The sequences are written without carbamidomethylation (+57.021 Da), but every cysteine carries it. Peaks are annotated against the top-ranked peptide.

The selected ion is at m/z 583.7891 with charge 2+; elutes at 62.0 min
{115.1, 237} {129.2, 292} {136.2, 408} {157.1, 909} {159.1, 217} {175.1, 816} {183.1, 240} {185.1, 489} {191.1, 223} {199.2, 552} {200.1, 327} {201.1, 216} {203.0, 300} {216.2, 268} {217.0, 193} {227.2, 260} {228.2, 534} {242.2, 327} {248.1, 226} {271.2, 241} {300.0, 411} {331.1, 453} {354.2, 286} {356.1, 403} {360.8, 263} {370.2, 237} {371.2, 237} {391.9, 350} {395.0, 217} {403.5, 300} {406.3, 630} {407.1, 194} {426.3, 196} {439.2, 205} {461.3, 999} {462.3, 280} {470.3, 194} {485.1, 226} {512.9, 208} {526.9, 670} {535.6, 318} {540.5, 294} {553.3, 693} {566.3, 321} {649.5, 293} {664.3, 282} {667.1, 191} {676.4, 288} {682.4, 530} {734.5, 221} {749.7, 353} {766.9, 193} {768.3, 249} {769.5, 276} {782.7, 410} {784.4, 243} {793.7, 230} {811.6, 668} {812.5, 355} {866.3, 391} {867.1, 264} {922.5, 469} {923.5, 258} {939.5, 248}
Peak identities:
248.1 y2
406.3 y4
553.3 y5
682.4 y6
811.6 y7
939.5 y8
470.3 y8^2
526.9 y9^2
115.1 b1
228.2 b2
356.1 b3
129.2 y1-18
664.3 y6-18
407.1 y4 iso1
812.5 y7 iso1
Top candidate: [Carbamyl]-ALQEEFGTTK (0.90)
Chemical formula: C50H79N13O19; Precursor mass error: +1.8 ppm; Share of listed intensity explained: 28%; Bonds covered: 7 of 9

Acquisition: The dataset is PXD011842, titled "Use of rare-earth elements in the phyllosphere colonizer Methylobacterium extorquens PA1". The sample is from Methylorubrum extorquens PA1. Sample details: strain: PA1; material: bacterial cells. The peptides result from digestion with trypsin. Run on Orbitrap Fusion, fragmented with HCD. Low-resolution MS/MS; allow 0.5 m/z on fragment masses.